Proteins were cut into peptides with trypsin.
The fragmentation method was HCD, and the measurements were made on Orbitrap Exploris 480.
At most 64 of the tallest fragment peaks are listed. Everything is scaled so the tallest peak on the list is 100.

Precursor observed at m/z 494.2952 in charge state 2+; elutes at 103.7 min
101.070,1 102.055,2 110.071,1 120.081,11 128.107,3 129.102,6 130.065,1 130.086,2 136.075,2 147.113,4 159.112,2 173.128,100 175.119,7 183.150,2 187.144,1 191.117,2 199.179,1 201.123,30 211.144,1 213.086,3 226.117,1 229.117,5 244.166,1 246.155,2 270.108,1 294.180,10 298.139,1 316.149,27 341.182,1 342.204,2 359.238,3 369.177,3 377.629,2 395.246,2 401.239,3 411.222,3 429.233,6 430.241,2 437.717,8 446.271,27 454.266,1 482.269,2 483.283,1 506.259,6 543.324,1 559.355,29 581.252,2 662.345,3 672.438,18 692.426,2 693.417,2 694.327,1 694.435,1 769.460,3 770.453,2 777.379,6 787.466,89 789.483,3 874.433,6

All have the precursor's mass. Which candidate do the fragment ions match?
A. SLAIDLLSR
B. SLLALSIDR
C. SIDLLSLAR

Selected: C, SIDLLSLAR. How many b and y ions does each candidate match? 3 for A, 3 for B and 10 for C.

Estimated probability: 99%
Marked peaks: a2 = 173.128, y1 = 175.119, b2 = 201.123, int. ID = 229.117, y2 = 246.155, b3-H2O = 298.139, b3 = 316.149, int. IDL = 342.204, y3 = 359.238, a4 = 401.239, b4-H2O = 411.222, b4 = 429.233, y4 = 446.271, y5 = 559.355, y6 = 672.438, y7-H2O = 769.460, y7 = 787.466